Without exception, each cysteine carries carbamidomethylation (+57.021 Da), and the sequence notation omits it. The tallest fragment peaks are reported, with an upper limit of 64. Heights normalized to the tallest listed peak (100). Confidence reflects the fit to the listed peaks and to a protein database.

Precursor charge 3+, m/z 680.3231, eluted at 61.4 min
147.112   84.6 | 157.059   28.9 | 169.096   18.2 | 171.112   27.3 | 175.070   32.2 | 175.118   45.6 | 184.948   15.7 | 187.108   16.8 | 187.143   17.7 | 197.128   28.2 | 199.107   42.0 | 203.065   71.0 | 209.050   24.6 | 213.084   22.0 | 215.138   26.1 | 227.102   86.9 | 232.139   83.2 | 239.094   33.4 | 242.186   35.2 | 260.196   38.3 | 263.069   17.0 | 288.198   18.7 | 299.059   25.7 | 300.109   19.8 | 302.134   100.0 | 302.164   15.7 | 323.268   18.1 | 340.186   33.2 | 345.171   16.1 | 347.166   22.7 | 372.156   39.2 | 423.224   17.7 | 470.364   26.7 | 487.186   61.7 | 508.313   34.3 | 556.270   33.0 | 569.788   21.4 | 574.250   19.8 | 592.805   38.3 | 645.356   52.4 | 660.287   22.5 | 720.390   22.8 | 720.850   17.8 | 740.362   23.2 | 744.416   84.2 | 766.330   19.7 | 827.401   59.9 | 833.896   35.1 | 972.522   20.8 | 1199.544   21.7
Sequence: SDVAPEIKPGDTAPDFTLK + a calcium ion in place of two protons (+37.947 Da) (site open) [0.90]
Measured neutral mass: 2037.947 Da
Fragment annotation:
* 147.11 = y(1)
* 260.20 = y(2)
* 508.31 = y(4)
* 720.39 = y(6)
* 720.85 = y(13)^2+
* 833.90 = y(15)^2+
* 203.07 = b(2)
* 302.13 = b(3)
* 574.25 = b(11)^2+
* 660.29 = b(13)^2+
* 766.33 = b(15)^2+
* 242.19 = y(2)-H2O
* 175.07 = a(2)
* 340.19 = int PEI

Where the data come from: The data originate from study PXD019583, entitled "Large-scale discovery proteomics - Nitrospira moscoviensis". Species sampled: Nitrospira moscoviensis. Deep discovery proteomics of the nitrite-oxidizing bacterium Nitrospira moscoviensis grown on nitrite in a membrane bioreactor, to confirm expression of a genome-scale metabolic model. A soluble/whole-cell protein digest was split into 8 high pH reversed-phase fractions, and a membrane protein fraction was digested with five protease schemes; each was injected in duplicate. Proteins were cut into peptides with trypsin. Spectra from Q Exactive.